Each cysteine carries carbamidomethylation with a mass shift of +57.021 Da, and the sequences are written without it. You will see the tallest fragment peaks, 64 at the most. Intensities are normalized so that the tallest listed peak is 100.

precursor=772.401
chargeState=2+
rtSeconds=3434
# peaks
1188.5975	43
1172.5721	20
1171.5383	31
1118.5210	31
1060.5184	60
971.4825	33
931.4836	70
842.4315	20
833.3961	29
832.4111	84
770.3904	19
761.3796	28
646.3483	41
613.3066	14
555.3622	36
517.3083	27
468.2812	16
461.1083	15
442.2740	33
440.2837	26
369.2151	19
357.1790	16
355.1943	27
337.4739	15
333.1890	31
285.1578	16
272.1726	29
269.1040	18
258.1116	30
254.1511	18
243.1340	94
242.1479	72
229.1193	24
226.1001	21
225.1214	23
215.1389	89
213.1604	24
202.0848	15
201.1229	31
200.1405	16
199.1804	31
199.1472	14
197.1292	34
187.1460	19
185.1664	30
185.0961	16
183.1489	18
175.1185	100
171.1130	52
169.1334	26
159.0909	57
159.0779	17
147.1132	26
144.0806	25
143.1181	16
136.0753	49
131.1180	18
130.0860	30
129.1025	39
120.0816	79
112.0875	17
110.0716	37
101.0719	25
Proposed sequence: ELIQEVADEAIGTR
Certainty: near certain, 99%
Modified residues: none
Calculated monoisotopic mass: 1542.7890 Da
Explained intensity: 41%
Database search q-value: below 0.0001
Species: Mycobacterium tuberculosis
Precursor neutral mass: 1542.787 Da
Peak identities: [(175.1185, "y1"), (333.1890, "y3"), (517.3083, "y5"), (646.3483, "y6"), (761.3796, "y7"), (832.4111, "y8"), (931.4836, "y9"), (1060.5184, "y10"), (1188.5975, "y11"), (243.1340, "b2"), (1171.5383, "y11-NH3"), (225.1214, "b2-H2O"), (215.1389, "a2"), (242.1479, "int AIG"), (357.1790, "int QEV"), (101.0719, "Q immonium"), (112.0875, "R-NH3 immonium")]

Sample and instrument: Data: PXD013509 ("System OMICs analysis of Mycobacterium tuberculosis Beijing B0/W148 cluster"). Organism: Mycobacterium tuberculosis. The sample: material: cells; medium: Middlebrook 7H9 with OADC; extract: whole-cell lysate, in-gel trypsin digest. Protease used: trypsin. Instrument used: Q Exactive.